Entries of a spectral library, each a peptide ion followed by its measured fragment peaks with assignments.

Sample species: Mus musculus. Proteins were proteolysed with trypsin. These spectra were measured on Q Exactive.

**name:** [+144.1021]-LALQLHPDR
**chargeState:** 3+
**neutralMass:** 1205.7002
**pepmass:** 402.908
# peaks
101.07, 42 "Q immonium"; 110.07, 508 "H immonium"; 112.09, 52 "R-NH3 immonium"; 120.08, 212; 130.10, 35; 133.09, 54; 136.08, 62; 145.11, 249 "tag ion"; 145.11, 50; 155.08, 61
157.11, 26 "y1-H2O"; 157.13, 43 "int(AL-CO)"; 158.09, 176 "y1-NH3"; 159.09, 29; 175.12, 999 "y1"; 183.15, 71; 185.09, 24 "int(PD-CO)"; 185.13, 28 "int(AL)"; 188.15, 72; 201.12, 39
211.14, 61; 213.09, 39 "int(PD)"; 216.15, 142; 228.18, 25; 230.20, 62 "a1"; 232.14, 32; 255.15, 43; 258.19, 141 "b1"; 262.15, 24; 271.18, 65
273.12, 79 "y2-NH3"; 274.15, 39; 288.20, 133; 290.15, 51 "y2"; 291.21, 120; 301.24, 36 "a2"; 302.15, 54; 305.16, 39; 319.18, 40 "y5²⁺"; 329.23, 261 "b2"
332.14, 25; 362.18, 54; 368.23, 184; 370.17, 88 "y3-NH3"; 379.21, 33 "int(QLH)"; 385.26, 125; 387.20, 366 "y3"; 414.32, 97 "a3"; 416.23, 35; 421.26, 80
442.32, 221 "b3"; 459.23, 232; 459.34, 94; 476.26, 281 "int(QLHP)"; 483.30, 78; 524.26, 62 "y4"; 531.29, 40; 542.38, 36 "a4"; 548.32, 206; 570.37, 155 "b4"
589.35, 114; 637.34, 40 "y5"; 660.38, 384; 661.40, 428
//
Chance of being right: 0.99

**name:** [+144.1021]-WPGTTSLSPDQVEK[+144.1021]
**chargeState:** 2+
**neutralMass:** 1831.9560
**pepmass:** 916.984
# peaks
110.07, 59; 120.08, 49; 136.08, 66; 143.11, 49; 144.11, 70; 145.11, 977 "tag ion"; 155.08, 113 "int(PG)"; 175.12, 188; 178.20, 67; 185.09, 74 "int(SP)"
207.14, 93; 213.09, 77 "int(PD)"; 228.13, 52 "int(QV)"; 228.18, 130; 230.11, 70; 238.12, 103 "int(PGT-H2O)"; 246.16, 56; 246.19, 55; 256.13, 98 "int(PGT)"; 274.15, 56
278.17, 95; 291.21, 999 "y1"; 303.19, 159 "a1"; 313.15, 64; 321.15, 73; 331.19, 428 "b1"; 339.17, 82 "int(QVE-H2O)"; 341.14, 218 "int(PDQ)"; 344.20, 50; 357.18, 66 "int(QVE)"
388.27, 88; 402.25, 197 "y2-H2O"; 404.30, 51; 406.24, 91; 412.22, 66; 420.26, 387 "y2"; 426.20, 89; 440.21, 62 "int(PDQV)"; 444.21, 71 "int(PGTTS)"; 460.18, 52
485.26, 55 "b3"; 519.33, 227 "y3"; 529.30, 61; 539.28, 79; 608.30, 49; 616.34, 68; 626.31, 65; 629.37, 115 "y4-H2O"; 630.36, 241 "y4-NH3"; 644.32, 86
647.39, 282 "y4"; 762.41, 75 "y5"; 841.46, 54 "y6-H2O"; 858.47, 61; 859.47, 662 "y6"; 899.46, 52; 928.48, 52 "y7-H2O"; 946.49, 283 "y7"; 959.53, 50; 1059.59, 49 "y8"
1146.61, 60 "y9"; 1147.61, 63 "y9 13C"; 1502.78, 109 "y13"; 1687.80, 64
//
Chance of being right: 0.99

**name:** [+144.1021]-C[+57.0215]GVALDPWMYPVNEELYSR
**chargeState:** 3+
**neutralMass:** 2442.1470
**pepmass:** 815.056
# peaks
101.49, 32; 104.05, 71 "M immonium"; 108.82, 34; 109.14, 45; 109.48, 40; 110.27, 38; 120.08, 67; 122.34, 45; 130.07, 46; 133.04, 73 "C(cam) immonium"
136.08, 333 "Y immonium"; 145.11, 67 "tag ion"; 159.09, 323 "W immonium"; 164.92, 62; 169.13, 184; 175.12, 212 "y1"; 211.14, 67; 213.09, 58 "int(DP)"; 221.09, 81; 223.09, 61
223.52, 59; 227.98, 63; 246.16, 81; 256.14, 85 "int(PW-CO)"; 278.17, 59; 281.05, 103; 283.14, 95; 284.14, 201 "int(PW)"; 285.01, 64; 291.21, 100
355.07, 136; 362.16, 88 "b2"; 377.20, 126; 398.15, 68; 402.24, 75; 429.22, 87; 433.23, 124 "a3"; 461.23, 263 "b3"; 466.40, 66; 469.75, 86
485.78, 61; 532.27, 404 "b4"; 587.33, 460; 602.33, 183; 617.36, 72 "a5"; 645.35, 177 "b5"; 667.34, 89 "y5"; 701.40, 183; 760.38, 999 "b6"; 857.43, 117 "b7"
869.47, 117; 910.43, 194 "y7"; 947.46, 179; 1015.52, 80 "a8"; 1043.52, 71 "b8"; 1046.53, 152; 1106.55, 563 "y9"; 1117.57, 163; 1128.99, 63; 1269.61, 157 "y10"
1272.30, 65
//
Chance of being right: 0.99

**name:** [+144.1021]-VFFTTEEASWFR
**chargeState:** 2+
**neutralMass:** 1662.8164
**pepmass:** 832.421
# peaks
110.07, 133; 112.09, 32 "R-NH3 immonium"; 120.08, 638 "F immonium"; 136.08, 107; 145.11, 140 "tag ion"; 145.11, 27; 156.11, 68; 158.09, 108 "y1-NH3"; 159.09, 56 "W immonium"; 175.12, 644 "y1"
199.11, 45; 199.18, 37; 209.10, 29; 213.12, 27; 216.18, 34 "a1"; 226.12, 111; 227.10, 35; 227.18, 70; 228.05, 38; 230.20, 35
244.18, 50 "b1"; 258.19, 72; 271.18, 229; 285.07, 96; 288.20, 81; 291.21, 146; 298.18, 81; 301.20, 27; 308.16, 36; 326.17, 87
355.07, 37; 384.26, 113; 391.24, 27 "b2"; 397.21, 68; 400.27, 40; 401.29, 29; 404.15, 225; 405.26, 152; 432.14, 999; 454.23, 38
490.35, 35; 491.33, 29; 510.32, 27 "a3"; 518.34, 54; 545.23, 215; 575.37, 41; 606.23, 42; 632.39, 141; 666.33, 42 "y5"; 717.48, 43
745.47, 37; 756.45, 37; 790.40, 33; 795.38, 28 "y6"; 811.41, 30; 814.41, 30; 814.49, 28; 924.42, 27 "y7"; 1025.47, 37 "y8"; 1126.51, 41 "y9"
1273.58, 54 "y10"; 1366.71, 37; 1420.66, 67 "y11"; 1519.72, 50
//
Chance of being right: 0.90

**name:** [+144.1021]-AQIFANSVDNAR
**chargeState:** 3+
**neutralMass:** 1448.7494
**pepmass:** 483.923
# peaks
110.07, 126; 120.08, 789 "F immonium"; 136.08, 67; 145.11, 181 "tag ion"; 156.08, 46; 157.06, 41; 158.09, 137 "y1-NH3"; 159.11, 94 "int(SV-CO)"; 161.10, 58; 163.12, 38
167.04, 36; 175.12, 449 "y1"; 184.07, 43 "int(NS-H2O)"; 186.09, 61 "int(AN)"; 187.11, 33 "int(SV)"; 188.15, 39 "a1"; 202.08, 45 "int(NS)"; 215.15, 73; 216.15, 81 "b1"; 219.15, 33
229.13, 86 "y2-NH3"; 230.08, 80 "int(DN)"; 246.16, 172 "y2"; 255.11, 37; 256.13, 42; 258.19, 53; 274.15, 44; 291.21, 164; 316.21, 56 "a2"; 326.15, 34
342.20, 33; 343.17, 80 "y3-NH3"; 344.20, 937 "b2"; 347.20, 57; 360.20, 521 "y3"; 388.27, 81; 404.30, 46; 429.29, 217 "a3"; 429.73, 36; 433.26, 113
441.17, 48; 455.28, 47; 457.29, 999 "b3"; 458.20, 69 "y4-NH3"; 462.23, 58; 475.23, 827 "y4"; 497.32, 46; 565.27, 79; 574.29, 259 "y5"; 576.36, 121 "a4"
602.40, 44; 604.36, 398 "b4"; 661.33, 257 "y6"; 671.31, 46; 675.40, 168 "b5"; 678.36, 42; 692.41, 106; 757.36, 51 "y7-H2O"; 758.34, 103 "y7-NH3"; 775.37, 161 "y7"
789.44, 59 "b6"; 821.45, 255; 829.38, 92 "y8-NH3"; 846.41, 84 "y8"
//
Chance of being right: 0.99